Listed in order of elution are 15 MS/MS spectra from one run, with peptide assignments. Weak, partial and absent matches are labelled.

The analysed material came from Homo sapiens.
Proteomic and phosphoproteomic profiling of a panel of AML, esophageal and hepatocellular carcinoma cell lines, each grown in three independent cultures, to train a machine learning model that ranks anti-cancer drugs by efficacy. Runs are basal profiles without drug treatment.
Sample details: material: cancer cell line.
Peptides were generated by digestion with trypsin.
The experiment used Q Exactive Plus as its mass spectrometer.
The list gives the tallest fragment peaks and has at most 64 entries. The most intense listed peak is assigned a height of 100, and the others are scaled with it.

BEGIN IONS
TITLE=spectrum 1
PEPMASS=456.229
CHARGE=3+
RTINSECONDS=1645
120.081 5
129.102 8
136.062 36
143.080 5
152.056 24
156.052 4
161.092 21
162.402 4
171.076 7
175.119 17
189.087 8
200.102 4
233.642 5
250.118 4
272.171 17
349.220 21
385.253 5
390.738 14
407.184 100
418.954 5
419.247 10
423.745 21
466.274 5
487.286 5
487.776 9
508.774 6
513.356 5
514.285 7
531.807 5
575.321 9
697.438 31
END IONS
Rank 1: TSAQTT(+79.97)PSKIPR
Confidence: strong
Explained intensity: 34%
Labelled peaks: y1 175.119, y2 272.171, y3 385.253, y4 513.356, y6 697.438, y6(2+) 349.220, b2 189.087, y7-H3PO4(2+) 390.738, b2-H2O 171.076, a2 161.092

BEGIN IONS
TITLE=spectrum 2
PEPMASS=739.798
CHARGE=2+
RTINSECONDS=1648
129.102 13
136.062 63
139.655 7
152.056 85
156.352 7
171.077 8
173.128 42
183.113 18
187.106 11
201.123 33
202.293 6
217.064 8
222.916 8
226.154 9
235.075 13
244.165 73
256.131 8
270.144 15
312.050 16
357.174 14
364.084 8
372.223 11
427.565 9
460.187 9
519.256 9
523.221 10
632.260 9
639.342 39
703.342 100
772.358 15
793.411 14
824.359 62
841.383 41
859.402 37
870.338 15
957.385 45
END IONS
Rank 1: VTSSM(+15.99)SS(+79.97)PSM(+15.99)QPK
Confidence: very strong
Explained intensity: 53%; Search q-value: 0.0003
Labelled peaks: y2 244.165, y3 372.223, y4 519.256, y6 703.342, y7 870.338, b2 201.123, y1-H2O 129.102, y2-H2O 226.154, y6-CH4SO 639.342, y7-H3PO4 772.358, y8-H3PO4 859.402, b2-H2O 183.113, b3-H2O 270.144, b4-H2O 357.174, a2 173.128, internal SM(+15.99)-H2O 217.064, internal SM(+15.99) 235.075, internal PSM(+15.99)Q 460.187

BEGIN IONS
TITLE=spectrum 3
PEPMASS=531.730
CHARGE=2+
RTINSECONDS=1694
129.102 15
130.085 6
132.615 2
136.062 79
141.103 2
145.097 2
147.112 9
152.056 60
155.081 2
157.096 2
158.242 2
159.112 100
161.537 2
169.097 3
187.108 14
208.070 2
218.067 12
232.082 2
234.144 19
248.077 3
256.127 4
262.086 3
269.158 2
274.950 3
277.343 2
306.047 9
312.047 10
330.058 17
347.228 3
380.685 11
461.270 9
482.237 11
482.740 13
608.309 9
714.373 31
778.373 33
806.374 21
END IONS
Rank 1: SVS(+79.97)TM(+15.99)NLSK
Confidence: strong
Explained intensity: 45%; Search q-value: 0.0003
Labelled peaks: y1 147.112, y2 234.144, y3 347.228, y4 461.270, y5 608.309, b2 187.108, y1-H2O 129.102, y1-NH3 130.085, y7-H3PO4 778.373, b2-H2O 169.097, b3-H3PO4 256.127, a2 159.112, p-H3PO4(2+) 482.740, internal M(+15.99)N 262.086

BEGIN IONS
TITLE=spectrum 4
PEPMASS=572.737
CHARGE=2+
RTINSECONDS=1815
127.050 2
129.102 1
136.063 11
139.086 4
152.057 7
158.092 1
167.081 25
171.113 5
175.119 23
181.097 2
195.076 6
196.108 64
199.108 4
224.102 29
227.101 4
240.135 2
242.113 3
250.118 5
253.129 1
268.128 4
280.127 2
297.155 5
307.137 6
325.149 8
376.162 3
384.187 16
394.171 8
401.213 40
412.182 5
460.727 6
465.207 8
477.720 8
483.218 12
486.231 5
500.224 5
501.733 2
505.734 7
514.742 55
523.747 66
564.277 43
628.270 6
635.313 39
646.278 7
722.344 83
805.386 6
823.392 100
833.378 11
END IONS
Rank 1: GS(+79.97)PTSAYPER
Confidence: very strong
Explained intensity: 65%
Labelled peaks: y1 175.119, y3 401.213, y4 564.277, y5 635.313, y6 722.344, y7 823.392, y8(2+) 460.727, y1-NH3 158.092, y3-NH3 384.187, y7-H2O 805.386, b2-H3PO4 127.050, b3-H3PO4 224.102, b4-H3PO4 325.149, b5-H3PO4 412.182, b6-H3PO4 483.218, b7-H3PO4 646.278, p-H3PO4(2+) 523.747, internal PT-CO 171.113, internal PT-H2O 181.097, internal PT 199.108, internal PE 227.101

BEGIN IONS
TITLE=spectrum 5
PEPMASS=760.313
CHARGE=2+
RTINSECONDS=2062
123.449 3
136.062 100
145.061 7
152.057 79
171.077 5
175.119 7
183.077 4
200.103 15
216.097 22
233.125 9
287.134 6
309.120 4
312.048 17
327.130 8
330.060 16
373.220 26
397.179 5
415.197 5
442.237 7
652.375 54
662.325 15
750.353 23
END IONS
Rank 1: SGAQAS(+79.97)STPLS(+79.97)PTR
Confidence: moderate
Other possibilities: SGAQASST(+79.97)PLS(+79.97)PTR [very weak]; SGAQASS(+79.97)TPLS(+79.97)PTR [very weak]
Labelled peaks (first sequence): y1 175.119, y3 373.220, y6 750.353, b2 145.061, b3 216.097, b5 415.197, y4-H3PO4 442.237, y6-H3PO4 652.375, b4-NH3 327.130, b5-H2O 397.179

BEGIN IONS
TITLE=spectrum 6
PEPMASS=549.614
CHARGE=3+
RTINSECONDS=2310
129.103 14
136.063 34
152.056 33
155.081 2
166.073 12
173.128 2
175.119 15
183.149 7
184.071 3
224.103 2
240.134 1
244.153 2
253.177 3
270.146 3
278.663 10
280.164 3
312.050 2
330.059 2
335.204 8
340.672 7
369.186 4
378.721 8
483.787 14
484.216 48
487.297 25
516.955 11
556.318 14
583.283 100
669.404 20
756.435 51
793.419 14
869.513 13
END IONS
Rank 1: RPDDVPLSLS(+79.97)PSKR
Confidence: very strong
Explained intensity: 75%
Labelled peaks: y1 175.119, y4 487.297, y4(2+) 244.153, b3 369.186, b4 484.216, b5 583.283, b6(2+) 340.672, b7 793.419, y5-H3PO4 556.318, y5-H3PO4(2+) 278.663, y6-H3PO4 669.404, y6-H3PO4(2+) 335.204, y7-H3PO4 756.435, y7-H3PO4(2+) 378.721, y8-H3PO4 869.513, y9-H3PO4(2+) 483.787, p-H3PO4(3+) 516.955

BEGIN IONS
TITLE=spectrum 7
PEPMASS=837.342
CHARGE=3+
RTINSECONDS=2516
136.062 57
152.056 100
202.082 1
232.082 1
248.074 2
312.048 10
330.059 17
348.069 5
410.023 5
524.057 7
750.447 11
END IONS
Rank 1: SNSQSDSHDEEVS(+79.97)PT(+79.97)PPNPVVK
Confidence: very weak
Other possibilities: SNS(+79.97)QSDSHDEEVS(+79.97)PTPPNPVVK [very weak]; SNSQS(+79.97)DSHDEEVS(+79.97)PTPPNPVVK [very weak]; SNSQSDS(+79.97)HDEEVS(+79.97)PTPPNPVVK [very weak]
Labelled peaks (first sequence): y7 750.447, b2 202.082

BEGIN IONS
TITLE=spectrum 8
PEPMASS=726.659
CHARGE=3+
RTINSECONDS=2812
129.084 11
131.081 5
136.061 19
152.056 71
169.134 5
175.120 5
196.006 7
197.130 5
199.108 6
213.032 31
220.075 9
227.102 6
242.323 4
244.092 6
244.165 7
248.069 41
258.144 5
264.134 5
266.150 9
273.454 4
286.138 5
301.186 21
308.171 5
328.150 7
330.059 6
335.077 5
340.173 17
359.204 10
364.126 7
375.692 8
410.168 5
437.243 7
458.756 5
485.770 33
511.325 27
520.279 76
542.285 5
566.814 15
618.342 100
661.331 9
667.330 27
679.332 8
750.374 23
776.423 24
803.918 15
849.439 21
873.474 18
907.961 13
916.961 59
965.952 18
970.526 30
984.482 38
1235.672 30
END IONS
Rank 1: SC(+57.02)PETLTHAVGMSES(+79.97)PIGPK
Confidence: weak
Other possibilities: SC(+57.02)PETLTHAVGMS(+79.97)ESPIGPK [very weak]
Labelled peaks (first sequence): y2 244.165, y3 301.186, y5 511.325, y18(2+) 965.952, b2 248.069, y10-H3PO4 984.482, y11-H3PO4(2+) 542.285, y16-H3PO4(2+) 803.918, y18-H3PO4(2+) 916.961, a2 220.075, internal HAV 308.171, internal PET 328.150

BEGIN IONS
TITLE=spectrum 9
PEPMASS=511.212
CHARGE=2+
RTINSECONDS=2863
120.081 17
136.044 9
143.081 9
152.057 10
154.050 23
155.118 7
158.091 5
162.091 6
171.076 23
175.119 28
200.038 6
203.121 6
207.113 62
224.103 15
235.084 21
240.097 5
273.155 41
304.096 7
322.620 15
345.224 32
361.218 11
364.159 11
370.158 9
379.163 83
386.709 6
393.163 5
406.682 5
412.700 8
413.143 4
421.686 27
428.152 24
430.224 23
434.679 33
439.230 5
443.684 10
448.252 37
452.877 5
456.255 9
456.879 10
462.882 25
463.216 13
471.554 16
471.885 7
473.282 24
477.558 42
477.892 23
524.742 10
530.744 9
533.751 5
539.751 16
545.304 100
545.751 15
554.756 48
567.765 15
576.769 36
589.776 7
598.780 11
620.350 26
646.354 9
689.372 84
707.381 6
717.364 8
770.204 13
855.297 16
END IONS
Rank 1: S(+79.97)M(+15.99)SFQGIR
Confidence: moderate
Other possibilities: SM(+15.99)S(+79.97)FQGIR [very weak]
Labelled peaks (first sequence): y1 175.119, y3 345.224, y4 473.282, y5 620.350, y6 707.381, y1-NH3 158.091, y4-NH3 456.255, y6-H2O 689.372, b3-H3PO4 304.096, Imm-F 120.081

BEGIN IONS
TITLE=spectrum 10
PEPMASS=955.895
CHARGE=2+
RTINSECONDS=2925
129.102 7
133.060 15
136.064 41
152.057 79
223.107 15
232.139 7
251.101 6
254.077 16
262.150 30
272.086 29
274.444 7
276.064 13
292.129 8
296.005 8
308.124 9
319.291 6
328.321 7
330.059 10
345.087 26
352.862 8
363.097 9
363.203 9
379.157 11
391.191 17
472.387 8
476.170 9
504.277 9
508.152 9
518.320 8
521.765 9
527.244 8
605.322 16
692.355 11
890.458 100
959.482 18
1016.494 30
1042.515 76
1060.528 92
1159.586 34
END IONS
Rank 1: DC(+57.02)SYGAVTS(+79.97)PTSTLESR
Confidence: very strong
Explained intensity: 52%
Labelled peaks: y2 262.150, y3 391.191, y4 504.277, y5 605.322, y6 692.355, y8 890.458, b2 276.064, b3 363.097, y9-H3PO4 959.482, y10-H3PO4 1060.528, y11-H3PO4 1159.586, b3-H2O 345.087, b4-H2O 508.152, internal SY-CO 223.107, internal SY 251.101, internal YGA 292.129, internal SYG 308.124, internal SYGA 379.157

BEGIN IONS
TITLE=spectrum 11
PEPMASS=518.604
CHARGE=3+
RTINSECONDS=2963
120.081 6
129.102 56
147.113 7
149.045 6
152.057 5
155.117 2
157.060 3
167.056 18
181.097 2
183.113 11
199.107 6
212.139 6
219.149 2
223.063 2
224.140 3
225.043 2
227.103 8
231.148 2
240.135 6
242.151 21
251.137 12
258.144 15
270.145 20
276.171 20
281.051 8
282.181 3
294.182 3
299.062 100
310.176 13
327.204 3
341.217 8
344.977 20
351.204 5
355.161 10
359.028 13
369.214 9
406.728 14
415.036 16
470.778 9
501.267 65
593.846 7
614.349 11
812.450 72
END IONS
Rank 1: SS(+79.97)LVFKPTLPEQK
Confidence: weak
Other possibilities: S(+79.97)SLVFKPTLPEQK [weak]
Labelled peaks (first sequence): y1 147.113, y4 501.267, y4(2+) 251.137, y5 614.349, y7 812.450, y7(2+) 406.728, y8(2+) 470.778, y10(2+) 593.846, y1-H2O 129.102, y2-NH3 258.144, b2-H3PO4 157.060, b3-H3PO4 270.145, b4-H3PO4 369.214, internal KPT 327.204, internal PEQ 355.161, Imm-F 120.081

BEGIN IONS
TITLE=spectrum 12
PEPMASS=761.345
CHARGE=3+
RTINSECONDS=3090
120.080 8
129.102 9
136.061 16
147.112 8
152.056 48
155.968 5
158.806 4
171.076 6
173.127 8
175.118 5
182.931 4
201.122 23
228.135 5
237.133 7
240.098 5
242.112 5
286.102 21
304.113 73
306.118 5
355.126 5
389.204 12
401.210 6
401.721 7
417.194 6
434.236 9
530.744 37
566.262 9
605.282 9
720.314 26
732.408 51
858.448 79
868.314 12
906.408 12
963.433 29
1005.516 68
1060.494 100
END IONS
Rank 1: SISSS(+79.97)NPDLAVAPGSVDDEVSR
Confidence: very weak
Other possibilities: SIS(+79.97)SSNPDLAVAPGSVDDEVSR [very weak]; SISS(+79.97)SNPDLAVAPGSVDDEVSR [very weak]
Labelled peaks (first sequence): y1 175.118, y5 605.282, y6 720.314, y8 906.408, y9 963.433, y10 1060.494, y10(2+) 530.744, y11(2+) 566.262, b2 201.122, b8 868.314, a2 173.127, internal PGS 242.112

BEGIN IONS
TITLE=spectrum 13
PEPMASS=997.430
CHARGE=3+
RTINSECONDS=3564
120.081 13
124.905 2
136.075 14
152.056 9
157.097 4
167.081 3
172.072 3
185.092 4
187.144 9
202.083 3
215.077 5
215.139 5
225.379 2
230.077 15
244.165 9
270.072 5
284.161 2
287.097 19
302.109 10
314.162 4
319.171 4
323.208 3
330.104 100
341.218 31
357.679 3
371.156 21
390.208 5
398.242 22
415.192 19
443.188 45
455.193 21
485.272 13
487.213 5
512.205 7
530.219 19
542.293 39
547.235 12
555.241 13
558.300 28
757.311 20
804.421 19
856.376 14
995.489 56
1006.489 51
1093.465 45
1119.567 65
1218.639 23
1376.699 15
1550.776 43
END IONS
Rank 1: TISIDENMEPSPTGDFYPSPSS(+79.97)PAAGSR
Confidence: moderate
Other possibilities: TISIDENMEPSPTGDFYPSPS(+79.97)SPAAGSR [very weak]
Labelled peaks (first sequence): y3 319.171, y4 390.208, y6 558.300, y9(2+) 455.193, y11 1093.465, y11(2+) 547.235, b2 215.139, y7-H3PO4(2+) 314.162, y8-H3PO4(2+) 357.679, y11-H3PO4 995.489, b3-H2O 284.161, a2 187.144, internal PTGD 371.156, internal PSPTGD 555.241, Imm-F 120.081, Imm-Y 136.075

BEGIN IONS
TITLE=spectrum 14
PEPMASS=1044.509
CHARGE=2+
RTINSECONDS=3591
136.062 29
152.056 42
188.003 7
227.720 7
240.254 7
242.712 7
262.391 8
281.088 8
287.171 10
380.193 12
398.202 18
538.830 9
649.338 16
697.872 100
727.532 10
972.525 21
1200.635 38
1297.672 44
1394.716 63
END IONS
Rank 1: S(+79.97)LSQPTPPPMPILSQSEAK
Confidence: moderate
Other possibilities: SLS(+79.97)QPTPPPMPILSQSEAK [very weak]
Labelled peaks (first sequence): y9 972.525, y11 1200.635, y12 1297.672, y12(2+) 649.338, y13 1394.716, y13(2+) 697.872, b2 281.088, b4-H3PO4 398.202

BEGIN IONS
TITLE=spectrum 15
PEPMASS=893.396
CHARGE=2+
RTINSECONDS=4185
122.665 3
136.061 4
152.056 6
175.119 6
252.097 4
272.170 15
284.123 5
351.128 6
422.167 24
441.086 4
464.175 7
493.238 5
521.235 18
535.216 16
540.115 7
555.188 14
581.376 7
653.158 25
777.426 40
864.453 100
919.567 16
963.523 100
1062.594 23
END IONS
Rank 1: (+42.01)-AC(+57.02)S(+79.97)PDAVVSPSSAFLR
Confidence: strong
Explained intensity: 71%; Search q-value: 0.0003
Labelled peaks: y1 175.119, y7 777.426, y8 864.453, y9 963.523, y10 1062.594, b3 441.086, b5 653.158, b5-H3PO4 555.188, internal PDA 284.123, internal C(+57.02)S(+79.97)PD 540.115